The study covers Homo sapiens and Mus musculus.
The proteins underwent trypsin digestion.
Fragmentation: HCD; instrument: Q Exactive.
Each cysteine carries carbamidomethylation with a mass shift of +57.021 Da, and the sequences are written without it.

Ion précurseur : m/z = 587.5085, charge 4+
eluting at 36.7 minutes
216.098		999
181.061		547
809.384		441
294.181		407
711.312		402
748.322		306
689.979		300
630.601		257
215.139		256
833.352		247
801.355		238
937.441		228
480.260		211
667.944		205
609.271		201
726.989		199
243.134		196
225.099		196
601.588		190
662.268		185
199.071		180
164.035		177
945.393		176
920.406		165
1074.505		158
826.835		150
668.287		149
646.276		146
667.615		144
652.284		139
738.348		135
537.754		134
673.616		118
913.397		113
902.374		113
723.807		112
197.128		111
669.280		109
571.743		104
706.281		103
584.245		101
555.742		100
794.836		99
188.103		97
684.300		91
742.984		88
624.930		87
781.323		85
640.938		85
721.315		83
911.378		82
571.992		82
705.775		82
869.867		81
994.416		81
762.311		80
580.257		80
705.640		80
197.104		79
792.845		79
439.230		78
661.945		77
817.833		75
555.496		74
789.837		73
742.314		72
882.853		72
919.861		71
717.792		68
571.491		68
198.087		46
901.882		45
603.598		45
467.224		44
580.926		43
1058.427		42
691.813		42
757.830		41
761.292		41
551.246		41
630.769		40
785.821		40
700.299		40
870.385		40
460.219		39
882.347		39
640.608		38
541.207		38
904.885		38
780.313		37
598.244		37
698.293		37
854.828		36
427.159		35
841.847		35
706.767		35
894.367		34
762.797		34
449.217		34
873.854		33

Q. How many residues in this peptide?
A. Residues: 19.

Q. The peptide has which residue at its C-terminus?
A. Residue: lysine (K).

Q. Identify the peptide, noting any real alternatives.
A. {"SQLESHSDQNM(+15.99)HQAEEWFK": "99%"}

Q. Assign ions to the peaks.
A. 188.103 a2, 197.104 SH-CO internal, 198.087 b2-H2O, 199.071 b2-NH3, 215.139 LE-CO internal, 216.098 b2, 225.099 SH internal, 243.134 LE internal, 294.181 y2, 427.159 SHSD internal, 460.219 y7-H2O++, 467.224 LESH internal, 480.260 y3, 537.754 y8++, 601.588 y14+++, 630.601 y15+++, 668.287 y10++, 673.616 y16+++, 711.312 y17+++, 721.315 y5-NH3, 723.807 y11-NH3++, 738.348 y5, 781.323 y12-NH3++, 789.837 y12++, 801.355 y13-CH4SO++, 809.384 y6, 833.352 y13++, 901.882 y14++, 913.397 y15-CH4SO++, 920.406 y7-NH3, 937.441 y7, 945.393 y15++, 994.416 b9-H2O, 1074.505 y8